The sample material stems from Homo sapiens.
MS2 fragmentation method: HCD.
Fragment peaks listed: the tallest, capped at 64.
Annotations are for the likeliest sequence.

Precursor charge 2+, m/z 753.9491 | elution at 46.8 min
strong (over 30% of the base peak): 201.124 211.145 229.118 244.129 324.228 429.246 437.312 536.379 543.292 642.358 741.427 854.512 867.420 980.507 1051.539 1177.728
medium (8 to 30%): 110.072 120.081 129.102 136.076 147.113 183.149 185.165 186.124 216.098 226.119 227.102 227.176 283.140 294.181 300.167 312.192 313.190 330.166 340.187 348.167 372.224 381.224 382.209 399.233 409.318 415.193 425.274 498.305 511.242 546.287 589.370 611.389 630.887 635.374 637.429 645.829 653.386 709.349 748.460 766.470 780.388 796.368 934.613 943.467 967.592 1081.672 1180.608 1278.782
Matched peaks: {"244.13": "y2", "372.22": "y3", "429.25": "y4", "543.29": "y5", "642.36": "y6", "741.43": "y7", "854.51": "y8", "967.59": "y9", "1177.73": "y11", "589.37": "y11²⁺", "1278.78": "y12", "229.12": "b2", "330.17": "b3", "653.39": "b6", "766.47": "b7", "226.12": "y2-H2O", "227.10": "y2-NH3", "630.89": "y12-H2O²⁺", "635.37": "b6-H2O", "748.46": "b7-H2O", "201.12": "a2", "183.15": "internal-PL-CO", "186.12": "internal-GK", "211.15": "internal-PL", "227.18": "internal-LL", "294.18": "internal-TPL-H2O", "300.17": "internal-NGK", "312.19": "internal-TPL", "324.23": "internal-PLL", "399.23": "internal-VNGK", "425.27": "internal-TPLL", "437.31": "internal-PLLL", "536.38": "internal-PLLLV"}
Putative peptide: VETPLLLVVNGKPQ (confidence 0.99)
Molecular formula: C69H119N17O20
Calculated monoisotopic mass: 1505.8817 Da
Mass error: +1.3 ppm
Share of listed intensity explained: 67%
Bond coverage: 10 of 13
Source protein: Tetratricopeptide repeat protein 5 (TTC5, Q8N0Z6)
Observed mass: 1505.884 Da
Residues the ladder does not order: V1-E2, P4-L5, P13-Q14